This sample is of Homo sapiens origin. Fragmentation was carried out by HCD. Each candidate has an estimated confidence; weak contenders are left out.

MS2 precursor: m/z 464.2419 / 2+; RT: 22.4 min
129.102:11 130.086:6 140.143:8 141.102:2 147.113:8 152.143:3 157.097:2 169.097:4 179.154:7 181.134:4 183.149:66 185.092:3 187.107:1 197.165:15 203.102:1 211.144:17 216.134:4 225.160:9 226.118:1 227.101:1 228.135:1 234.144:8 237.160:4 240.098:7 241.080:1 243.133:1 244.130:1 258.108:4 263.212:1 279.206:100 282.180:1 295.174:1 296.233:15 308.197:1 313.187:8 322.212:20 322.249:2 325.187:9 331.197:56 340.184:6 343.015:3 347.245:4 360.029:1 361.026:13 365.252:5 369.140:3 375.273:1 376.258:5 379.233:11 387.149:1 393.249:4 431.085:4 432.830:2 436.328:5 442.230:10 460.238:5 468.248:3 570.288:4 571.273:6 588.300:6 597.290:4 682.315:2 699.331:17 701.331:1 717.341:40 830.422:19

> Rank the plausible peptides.
1. PIEQEPSK (prob. 0.99)

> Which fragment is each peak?
y1 147.113 | y2 234.144 | y3 331.197 | y4 460.238 | y5 588.300 | y6 717.341 | y7 830.422 | b2 211.144 | b3 340.184 | b4 468.248 | b5 597.290 | y1-H2O 129.102 | y1-NH3 130.086 | y2-H2O 216.134 | y3-H2O 313.187 | y4-H2O 442.230 | y5-H2O 570.288 | y5-NH3 571.273 | y6-H2O 699.331 | a2 183.149 | int PS-CO 157.097 | int PS 185.092 | int EP 227.101 | int EQ-H2O 240.098 | int IE 243.133 | int EQ 258.108 | int EQE-H2O 369.140 | int EQE 387.149

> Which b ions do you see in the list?
b2, b3, b4 and b5.

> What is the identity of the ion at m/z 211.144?
What appears at m/z 211.144 is b2, namely the first 2 residues (PI), charge 1+.